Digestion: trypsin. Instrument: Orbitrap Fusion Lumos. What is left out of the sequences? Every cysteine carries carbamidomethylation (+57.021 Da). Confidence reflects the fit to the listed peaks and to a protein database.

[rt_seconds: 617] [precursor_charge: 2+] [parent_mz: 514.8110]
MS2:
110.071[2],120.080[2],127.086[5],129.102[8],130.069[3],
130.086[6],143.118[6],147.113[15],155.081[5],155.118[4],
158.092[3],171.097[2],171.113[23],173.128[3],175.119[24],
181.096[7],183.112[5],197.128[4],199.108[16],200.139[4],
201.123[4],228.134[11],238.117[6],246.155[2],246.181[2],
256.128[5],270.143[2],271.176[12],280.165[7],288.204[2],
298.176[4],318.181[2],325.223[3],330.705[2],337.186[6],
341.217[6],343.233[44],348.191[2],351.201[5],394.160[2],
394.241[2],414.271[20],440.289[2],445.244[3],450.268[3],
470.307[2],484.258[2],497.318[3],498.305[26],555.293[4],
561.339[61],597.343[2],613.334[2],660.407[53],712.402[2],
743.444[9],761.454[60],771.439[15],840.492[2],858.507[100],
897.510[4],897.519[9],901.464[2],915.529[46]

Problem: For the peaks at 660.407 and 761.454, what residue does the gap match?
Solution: Here the gap is 101.047, a match for threonine (T) with its residue mass of 101.048.

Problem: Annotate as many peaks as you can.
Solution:
120.080 → immonium F
127.086 → internal-GP-CO
129.102 → y1-H2O+
130.086 → y1-NH3+
143.118 → a2+
147.113 → y1+
155.081 → internal-GP
171.113 → b2+
173.128 → internal-TV-CO
181.096 → internal-PT-H2O
183.112 → internal-TV-H2O
197.128 → internal-PV
199.108 → internal-PT
201.123 → internal-TV
238.117 → internal-GPT-H2O
246.181 → y2+
256.128 → internal-GPT
280.165 → internal-PTV-H2O
298.176 → internal-PTV
318.181 → internal-VFA
325.223 → y3-H2O+
330.705 → y6++
343.233 → y3+
348.191 → internal-TVF
351.201 → b4-H2O+
414.271 → y4+
445.244 → internal-PTVF
450.268 → b5-H2O+
561.339 → y5+
597.343 → b6-H2O+
613.334 → internal-PTVFAP
660.407 → y6+
743.444 → y7-H2O+
761.454 → y7+
840.492 → y8-H2O+
858.507 → y8+
897.519 → y9-H2O+
915.529 → y9+

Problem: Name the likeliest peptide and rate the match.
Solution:
  LGPTVFAPVK	firm

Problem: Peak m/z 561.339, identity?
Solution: That peak, m/z 561.339, is y5+: the last 5 residues (FAPVK), charge 1+.

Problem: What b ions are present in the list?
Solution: b2.

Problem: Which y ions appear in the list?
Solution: y1, y2, y3, y4, y5, y6, y7, y8 and y9.